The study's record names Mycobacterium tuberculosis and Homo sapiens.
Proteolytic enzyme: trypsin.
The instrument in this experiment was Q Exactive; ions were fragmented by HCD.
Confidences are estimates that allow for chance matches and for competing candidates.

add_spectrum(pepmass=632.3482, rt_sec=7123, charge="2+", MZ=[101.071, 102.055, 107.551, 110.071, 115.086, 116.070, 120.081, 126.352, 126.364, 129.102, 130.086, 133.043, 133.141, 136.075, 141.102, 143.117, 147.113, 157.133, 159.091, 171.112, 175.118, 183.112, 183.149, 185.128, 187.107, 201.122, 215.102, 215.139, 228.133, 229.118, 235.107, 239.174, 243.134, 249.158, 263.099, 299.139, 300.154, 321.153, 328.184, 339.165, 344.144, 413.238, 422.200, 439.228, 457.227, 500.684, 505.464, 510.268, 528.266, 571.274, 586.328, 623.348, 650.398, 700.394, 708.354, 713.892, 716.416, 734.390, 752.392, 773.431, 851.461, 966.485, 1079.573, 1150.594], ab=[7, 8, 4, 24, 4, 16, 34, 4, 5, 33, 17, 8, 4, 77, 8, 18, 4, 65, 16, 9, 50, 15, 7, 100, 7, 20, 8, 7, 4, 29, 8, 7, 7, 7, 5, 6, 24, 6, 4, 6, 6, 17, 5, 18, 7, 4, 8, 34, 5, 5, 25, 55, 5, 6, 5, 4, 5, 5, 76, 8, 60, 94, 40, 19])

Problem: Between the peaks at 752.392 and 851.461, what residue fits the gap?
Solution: The match is valine (V): gap 99.069, residue mass 99.068.

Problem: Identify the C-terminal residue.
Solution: Arginine (R)

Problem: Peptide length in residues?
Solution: Residue count: 11.

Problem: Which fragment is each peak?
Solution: [(175.118, "y1"), (439.228, "y3"), (510.268, "y4"), (623.348, "y5"), (752.392, "y6"), (851.461, "y7"), (966.485, "y8"), (1079.573, "y9"), (185.128, "b2"), (413.238, "b4"), (321.153, "y2-17"), (422.200, "y3-17"), (157.133, "a2"), (187.107, "internal DV-28"), (201.122, "internal LD-28"), (215.102, "internal DV"), (215.139, "internal EI-28"), (229.118, "internal LD"), (243.134, "internal EI"), (300.154, "internal ALD"), (328.184, "internal LDV"), (344.144, "internal DVE"), (457.227, "internal LDVE"), (102.055, "Imm-E"), (136.075, "Imm-Y")]

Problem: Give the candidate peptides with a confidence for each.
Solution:
1) LALDVEIATYR (confidence 99%)

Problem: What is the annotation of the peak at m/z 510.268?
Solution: m/z 510.268 represents y4, namely the last 4 residues (ATYR), charge 1+.

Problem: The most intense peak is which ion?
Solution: m/z 185.128 is b2: the first 2 residues (LA), charge 1+.

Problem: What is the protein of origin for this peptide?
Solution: Keratin, type II cytoskeletal 75 (KRT75, O95678, Homo sapiens), residues 442 to 452; the same sequence is also encoded elsewhere (other genes: 8).